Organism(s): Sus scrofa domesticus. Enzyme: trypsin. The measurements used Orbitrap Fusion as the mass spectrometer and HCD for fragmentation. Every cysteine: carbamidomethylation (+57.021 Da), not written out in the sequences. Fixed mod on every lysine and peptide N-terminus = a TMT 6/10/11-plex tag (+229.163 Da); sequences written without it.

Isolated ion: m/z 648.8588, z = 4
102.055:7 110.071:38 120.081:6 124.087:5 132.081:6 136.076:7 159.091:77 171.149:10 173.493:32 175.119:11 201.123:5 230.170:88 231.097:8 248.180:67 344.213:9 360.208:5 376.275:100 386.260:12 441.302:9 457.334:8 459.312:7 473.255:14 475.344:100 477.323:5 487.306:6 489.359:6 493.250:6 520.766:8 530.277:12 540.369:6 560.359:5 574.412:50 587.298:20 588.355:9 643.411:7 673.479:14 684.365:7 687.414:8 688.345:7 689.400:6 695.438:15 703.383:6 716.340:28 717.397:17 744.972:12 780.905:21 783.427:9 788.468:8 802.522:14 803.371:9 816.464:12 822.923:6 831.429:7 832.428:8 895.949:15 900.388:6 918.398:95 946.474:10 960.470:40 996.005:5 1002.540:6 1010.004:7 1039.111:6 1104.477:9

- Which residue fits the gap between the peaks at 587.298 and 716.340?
  A gap of 129.042 fits glutamate (E), residue mass 129.043.

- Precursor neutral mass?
  Neutral mass: 2591.406 Da; formula: (m/z − 1.00728) × 4.

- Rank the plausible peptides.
  NEGGESDWVKTEEVVVK
Probability: 0.99

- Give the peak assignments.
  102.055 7 imm(E)
110.071 38 unknown
120.081 6 unknown
124.087 5 unknown
132.081 6 unknown
136.076 7 unknown
159.091 77 imm(W)
171.149 10 unknown
173.493 32 unknown
175.119 11 unknown
201.123 5 unknown
230.170 88 intact tag
231.097 8 internal TE
248.180 67 unknown
344.213 9 b1
360.208 5 unknown
376.275 100 y1
386.260 12 unknown
441.302 9 internal KT-18
457.334 8 y2-18
459.312 7 internal KT
473.255 14 b2
475.344 100 y2
477.323 5 unknown
487.306 6 unknown
489.359 6 unknown
493.250 6 unknown
520.766 8 unknown
530.277 12 b3
540.369 6 unknown
560.359 5 unknown
574.412 50 y3
587.298 20 b4
588.355 9 internal KTE
643.411 7 internal WVK
673.479 14 y4
684.365 7 unknown
687.414 8 unknown
688.345 7 a5
689.400 6 unknown
695.438 15 y8^2+
703.383 6 unknown
716.340 28 b5
717.397 17 internal KTEE
744.972 12 y9^2+
780.905 21 b10^2+
783.427 9 unknown
788.468 8 unknown
802.522 14 y5
803.371 9 b6
816.464 12 unknown
822.923 6 b11-17^2+
831.429 7 b11^2+
832.428 8 unknown
895.949 15 b12^2+
900.388 6 b7-18
918.398 95 b7
946.474 10 unknown
960.470 40 b13^2+
996.005 5 unknown
1002.540 6 unknown
1010.004 7 b14^2+
1039.111 6 unknown
1104.477 9 b8

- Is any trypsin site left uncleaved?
  1, C-terminal to K10.

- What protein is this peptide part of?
  Titin (A0A480SN35), residues 12954 to 12970 (other genes whose proteins hold it: 19).